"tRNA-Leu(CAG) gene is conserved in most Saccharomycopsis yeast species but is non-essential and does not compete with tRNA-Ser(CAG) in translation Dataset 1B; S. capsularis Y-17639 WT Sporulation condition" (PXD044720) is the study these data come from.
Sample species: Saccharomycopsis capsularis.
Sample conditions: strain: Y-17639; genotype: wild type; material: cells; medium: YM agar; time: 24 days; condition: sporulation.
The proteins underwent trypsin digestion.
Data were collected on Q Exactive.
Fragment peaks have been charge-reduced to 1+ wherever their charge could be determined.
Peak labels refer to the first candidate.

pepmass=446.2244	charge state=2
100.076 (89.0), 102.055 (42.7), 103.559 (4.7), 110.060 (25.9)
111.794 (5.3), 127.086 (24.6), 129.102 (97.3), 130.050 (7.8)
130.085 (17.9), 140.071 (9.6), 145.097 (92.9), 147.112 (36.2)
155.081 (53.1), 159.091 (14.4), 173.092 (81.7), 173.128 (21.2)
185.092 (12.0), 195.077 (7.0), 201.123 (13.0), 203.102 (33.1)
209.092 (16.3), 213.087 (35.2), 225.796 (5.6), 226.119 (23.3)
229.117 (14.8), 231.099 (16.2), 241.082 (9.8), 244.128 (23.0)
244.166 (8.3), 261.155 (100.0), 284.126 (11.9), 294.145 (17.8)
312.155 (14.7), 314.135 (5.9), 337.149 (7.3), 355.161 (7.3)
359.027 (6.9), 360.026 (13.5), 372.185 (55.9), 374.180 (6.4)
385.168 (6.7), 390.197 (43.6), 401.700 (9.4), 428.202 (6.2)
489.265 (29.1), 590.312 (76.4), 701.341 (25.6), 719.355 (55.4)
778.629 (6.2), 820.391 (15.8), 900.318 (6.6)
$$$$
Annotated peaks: no ion series assigned
Putative peptide: unassigned